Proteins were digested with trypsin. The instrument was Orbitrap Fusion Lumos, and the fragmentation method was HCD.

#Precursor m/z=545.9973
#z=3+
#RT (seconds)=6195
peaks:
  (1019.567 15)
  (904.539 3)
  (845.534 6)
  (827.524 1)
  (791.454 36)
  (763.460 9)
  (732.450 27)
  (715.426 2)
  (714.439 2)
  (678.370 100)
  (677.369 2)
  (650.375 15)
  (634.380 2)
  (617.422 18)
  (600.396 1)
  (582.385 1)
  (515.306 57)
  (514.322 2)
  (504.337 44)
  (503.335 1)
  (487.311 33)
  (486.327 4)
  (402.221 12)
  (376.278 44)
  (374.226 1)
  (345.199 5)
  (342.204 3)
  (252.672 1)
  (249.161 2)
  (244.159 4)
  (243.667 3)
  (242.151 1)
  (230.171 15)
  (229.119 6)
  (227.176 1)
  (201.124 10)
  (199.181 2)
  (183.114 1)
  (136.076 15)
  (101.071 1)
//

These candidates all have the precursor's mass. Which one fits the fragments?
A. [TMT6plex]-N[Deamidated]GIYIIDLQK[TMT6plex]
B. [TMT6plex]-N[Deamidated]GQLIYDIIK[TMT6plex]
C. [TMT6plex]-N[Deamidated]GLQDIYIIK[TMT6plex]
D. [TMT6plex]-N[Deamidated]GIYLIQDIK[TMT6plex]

Chosen: A ([TMT6plex]-N[Deamidated]GIYIIDLQK[TMT6plex]). Matched b and y ions per candidate: 13 for A, 3 for B, 4 for C and 9 for D.

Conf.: almost certain, 99%
What each peak is: 376.278: y1, 504.337: y2, 252.672: y2²⁺, 617.422: y3, 732.450: y4, 845.534: y5, 345.199: b1, 402.221: b2, 515.306: b3, 678.370: b4, 791.454: b5, 904.539: b6, 1019.567: b7, 486.327: y2-H2O, 244.159: y2-NH3²⁺, 600.396: y3-NH3, 714.439: y4-H2O, 715.426: y4-NH3, 827.524: y5-H2O, 374.226: a2, 487.311: a3, 650.375: a4, 763.460: a5, 199.181: internal II-CO, 201.124: internal ID-CO, 227.176: internal II, 229.119: internal ID, 242.151: internal LQ, 342.204: internal IID, 101.071: Q immonium, 136.076: Y immonium, 230.171: intact tag